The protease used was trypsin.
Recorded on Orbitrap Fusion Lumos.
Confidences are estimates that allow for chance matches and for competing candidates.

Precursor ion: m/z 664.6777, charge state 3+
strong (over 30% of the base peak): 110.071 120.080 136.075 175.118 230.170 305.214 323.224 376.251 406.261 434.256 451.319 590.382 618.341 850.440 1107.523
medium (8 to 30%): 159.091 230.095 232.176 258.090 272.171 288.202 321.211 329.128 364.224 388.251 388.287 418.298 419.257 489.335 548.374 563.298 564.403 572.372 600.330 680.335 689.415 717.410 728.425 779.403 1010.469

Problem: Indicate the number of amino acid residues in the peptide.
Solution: It contains 16 residues.

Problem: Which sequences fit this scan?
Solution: (tmtpro)-EPSVPAPC(cam)AVSAAFER (almost certain)

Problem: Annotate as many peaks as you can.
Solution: F immonium 120.08, y1 175.12, cleaved tag 305.21, APC(cam) internal 329.13, a1 406.26, b1 434.26, b3-H2O 600.33, b3 618.34, y6 680.34, a4 689.42, b4 717.41, y7 779.40, y8 850.44, y9 1010.47, y10 1107.52

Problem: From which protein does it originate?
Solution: La-related protein 4B (Larp4b, Q6A0A2), residues 585 to 600.

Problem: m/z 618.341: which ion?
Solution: The signal at m/z 618.341 is annotated b3: the first 3 residues (EPS), charge 1+.